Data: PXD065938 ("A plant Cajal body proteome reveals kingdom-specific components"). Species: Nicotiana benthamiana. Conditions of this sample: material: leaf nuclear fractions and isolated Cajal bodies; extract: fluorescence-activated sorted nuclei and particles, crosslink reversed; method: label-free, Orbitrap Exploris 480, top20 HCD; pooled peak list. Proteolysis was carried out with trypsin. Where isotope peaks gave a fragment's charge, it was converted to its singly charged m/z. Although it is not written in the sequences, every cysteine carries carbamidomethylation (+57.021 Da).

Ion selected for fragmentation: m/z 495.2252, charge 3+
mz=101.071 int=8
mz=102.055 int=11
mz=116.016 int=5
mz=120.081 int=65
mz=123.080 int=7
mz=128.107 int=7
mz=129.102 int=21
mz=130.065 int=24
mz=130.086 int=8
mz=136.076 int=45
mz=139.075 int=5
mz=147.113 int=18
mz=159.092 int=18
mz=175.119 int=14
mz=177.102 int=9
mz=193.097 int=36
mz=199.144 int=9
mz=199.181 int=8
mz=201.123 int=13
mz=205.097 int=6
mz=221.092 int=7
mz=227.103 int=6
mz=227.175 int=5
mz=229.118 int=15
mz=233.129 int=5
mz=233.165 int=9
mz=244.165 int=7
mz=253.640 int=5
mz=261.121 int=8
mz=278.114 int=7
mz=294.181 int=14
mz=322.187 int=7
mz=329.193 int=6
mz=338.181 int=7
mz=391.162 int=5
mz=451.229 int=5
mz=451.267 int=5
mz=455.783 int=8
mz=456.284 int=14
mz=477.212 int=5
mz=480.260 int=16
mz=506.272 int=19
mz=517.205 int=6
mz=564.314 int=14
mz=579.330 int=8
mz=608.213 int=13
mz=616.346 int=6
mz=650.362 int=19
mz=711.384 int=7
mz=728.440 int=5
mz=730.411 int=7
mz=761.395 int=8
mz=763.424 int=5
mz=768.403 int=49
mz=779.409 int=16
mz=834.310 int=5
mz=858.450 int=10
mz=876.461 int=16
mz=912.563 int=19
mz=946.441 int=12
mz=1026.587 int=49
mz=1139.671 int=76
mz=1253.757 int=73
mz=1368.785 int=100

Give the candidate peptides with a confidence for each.
- FGADCGPEAVWFK (near certain, 99%)

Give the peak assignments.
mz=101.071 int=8 ?
mz=102.055 int=11 immonium E
mz=116.016 int=5 ?
mz=120.081 int=65 immonium F
mz=123.080 int=7 ?
mz=128.107 int=7 ?
mz=129.102 int=21 y1-H2O+
mz=130.065 int=24 ?
mz=130.086 int=8 y1-NH3+
mz=136.076 int=45 ?
mz=139.075 int=5 ?
mz=147.113 int=18 y1+
mz=159.092 int=18 immonium W
mz=175.119 int=14 ?
mz=177.102 int=9 a2+
mz=193.097 int=36 ?
mz=199.144 int=9 ?
mz=199.181 int=8 ?
mz=201.123 int=13 ?
mz=205.097 int=6 b2+
mz=221.092 int=7 ?
mz=227.103 int=6 ?
mz=227.175 int=5 ?
mz=229.118 int=15 ?
mz=233.129 int=5 ?
mz=233.165 int=9 ?
mz=244.165 int=7 ?
mz=253.640 int=5 ?
mz=261.121 int=8 ?
mz=278.114 int=7 ?
mz=294.181 int=14 y2+
mz=322.187 int=7 ?
mz=329.193 int=6 ?
mz=338.181 int=7 ?
mz=391.162 int=5 b4+
mz=451.229 int=5 ?
mz=451.267 int=5 ?
mz=455.783 int=8 ?
mz=456.284 int=14 ?
mz=477.212 int=5 ?
mz=480.260 int=16 y3+
mz=506.272 int=19 ?
mz=517.205 int=6 ?
mz=564.314 int=14 ?
mz=579.330 int=8 y4+
mz=608.213 int=13 b6+
mz=616.346 int=6 ?
mz=650.362 int=19 y5+
mz=711.384 int=7 ?
mz=728.440 int=5 ?
mz=730.411 int=7 ?
mz=761.395 int=8 y6-H2O+
mz=763.424 int=5 ?
mz=768.403 int=49 ?
mz=779.409 int=16 y6+
mz=834.310 int=5 b8+
mz=858.450 int=10 y7-H2O+
mz=876.461 int=16 y7+
mz=912.563 int=19 ?
mz=946.441 int=12 ?
mz=1026.587 int=49 ?
mz=1139.671 int=76 ?
mz=1253.757 int=73 ?
mz=1368.785 int=100 ?

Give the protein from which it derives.
Chlorophyll a-b binding protein, chloroplastic (LOC104230300, A0A1U7WVM1, Nicotiana sylvestris), residues 142 to 154; number of other genes with the same peptide: 1.